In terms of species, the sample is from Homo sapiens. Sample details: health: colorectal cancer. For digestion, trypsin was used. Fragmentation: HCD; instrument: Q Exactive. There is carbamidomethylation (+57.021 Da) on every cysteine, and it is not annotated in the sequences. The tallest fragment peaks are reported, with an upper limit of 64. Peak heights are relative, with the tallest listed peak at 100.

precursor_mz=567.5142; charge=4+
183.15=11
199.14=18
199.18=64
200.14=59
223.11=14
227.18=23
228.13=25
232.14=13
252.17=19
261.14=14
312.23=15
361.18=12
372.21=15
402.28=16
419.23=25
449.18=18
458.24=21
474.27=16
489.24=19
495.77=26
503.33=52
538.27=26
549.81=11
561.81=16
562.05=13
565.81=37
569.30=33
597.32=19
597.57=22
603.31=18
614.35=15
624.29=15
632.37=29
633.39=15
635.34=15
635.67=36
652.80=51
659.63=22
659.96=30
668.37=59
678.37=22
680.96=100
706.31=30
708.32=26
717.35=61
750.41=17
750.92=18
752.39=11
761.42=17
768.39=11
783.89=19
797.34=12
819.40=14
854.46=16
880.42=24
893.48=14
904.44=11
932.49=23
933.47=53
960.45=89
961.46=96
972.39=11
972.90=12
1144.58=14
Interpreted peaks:
| m/z | ion |
|---|---|
| 199.18 | a2 |
| 227.18 | b2 |
| 419.23 | y5 |
| 538.27 | y10(2+) |
| 624.29 | y12(2+) |
| 652.80 | y13(2+) |
| 680.96 | y19(3+) |
| 708.32 | y14-NH3(2+) |
Suggested sequence: IIPGFM(ox)CQGGDFTRHN(deam)GTGGK
Match probability: 55%
Other contenders: IIP(ox)GFMCQGGDFTRHN(deam)GTGGK 20%
Localization is not certain.